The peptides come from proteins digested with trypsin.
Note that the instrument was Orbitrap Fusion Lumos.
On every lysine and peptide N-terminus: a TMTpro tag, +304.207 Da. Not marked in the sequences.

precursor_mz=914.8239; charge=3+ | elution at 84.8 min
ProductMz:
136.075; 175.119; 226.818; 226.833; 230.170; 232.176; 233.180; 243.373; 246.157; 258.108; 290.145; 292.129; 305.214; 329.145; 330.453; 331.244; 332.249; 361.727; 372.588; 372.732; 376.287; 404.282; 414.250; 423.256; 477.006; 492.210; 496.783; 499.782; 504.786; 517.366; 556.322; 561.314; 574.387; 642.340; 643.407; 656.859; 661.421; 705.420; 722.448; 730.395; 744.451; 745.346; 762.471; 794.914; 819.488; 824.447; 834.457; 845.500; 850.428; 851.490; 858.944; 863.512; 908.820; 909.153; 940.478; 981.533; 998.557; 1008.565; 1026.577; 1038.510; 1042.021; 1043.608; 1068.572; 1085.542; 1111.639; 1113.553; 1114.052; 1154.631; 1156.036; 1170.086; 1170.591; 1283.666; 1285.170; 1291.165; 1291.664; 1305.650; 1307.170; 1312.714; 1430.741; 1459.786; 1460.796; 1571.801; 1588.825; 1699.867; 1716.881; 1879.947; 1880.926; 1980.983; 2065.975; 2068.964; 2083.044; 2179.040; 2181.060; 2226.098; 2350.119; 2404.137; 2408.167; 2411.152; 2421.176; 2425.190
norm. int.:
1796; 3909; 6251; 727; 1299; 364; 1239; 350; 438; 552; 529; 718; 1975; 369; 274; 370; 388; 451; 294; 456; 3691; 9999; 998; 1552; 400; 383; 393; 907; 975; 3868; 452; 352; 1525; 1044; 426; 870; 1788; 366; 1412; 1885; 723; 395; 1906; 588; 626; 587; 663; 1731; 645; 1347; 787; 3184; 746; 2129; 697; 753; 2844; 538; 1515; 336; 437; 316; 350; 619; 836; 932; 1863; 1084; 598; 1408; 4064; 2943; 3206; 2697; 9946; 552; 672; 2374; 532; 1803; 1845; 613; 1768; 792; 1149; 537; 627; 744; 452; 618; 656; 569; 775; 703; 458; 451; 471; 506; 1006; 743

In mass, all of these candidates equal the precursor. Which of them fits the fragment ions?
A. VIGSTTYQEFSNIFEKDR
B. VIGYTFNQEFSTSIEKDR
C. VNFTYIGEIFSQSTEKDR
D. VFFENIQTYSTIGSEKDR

VIGSTTYQEFSNIFEKDR, listed as A. Ion types: b and y; matched: 33 for A, 11 for B, 7 for C and 9 for D.

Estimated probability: 0.99
Annotated peaks: 136.075 = imm Y; 175.119 = y1; 258.108 = internal QE; 290.145 = y2; 292.129 = internal YQ; 305.214 = intact tag; 361.727 = y3^2+; 376.287 = a1; 404.282 = b1; 492.210 = internal QEFS; 499.782 = y5^2+; 517.366 = b2; 556.322 = y6^2+; 574.387 = b3; 643.407 = b4-H2O; 656.859 = y8^2+; 661.421 = b4; 705.420 = y3-NH3; 722.448 = y3; 730.395 = y9^2+; 744.451 = b5-H2O; 762.471 = b5; 794.914 = y10^2+; 824.447 = internal FEKD; 834.457 = y4-NH3; 845.500 = b6-H2O; 850.428 = y11-NH3^2+; 851.490 = y4; 858.944 = y11^2+; 863.512 = b6; 908.820 = precursor-H2O^3+; 909.153 = precursor-NH3^3+; 940.478 = y12^2+; 981.533 = y5-NH3; 998.557 = y5; 1008.565 = b7-H2O; 1026.577 = b7; 1111.639 = y6; 1113.553 = y16^2+; 1114.052 = y16^2+ isotope; 1154.631 = b8; 1170.086 = y17^2+; 1283.666 = b9; 1312.714 = y8; 1430.741 = b10; 1459.786 = y9; 1460.796 = y9 isotope; 1571.801 = y10-NH3; 1588.825 = y10; 1699.867 = y11-NH3; 1716.881 = y11; 1879.947 = y12; 1980.983 = y13; 2226.098 = y16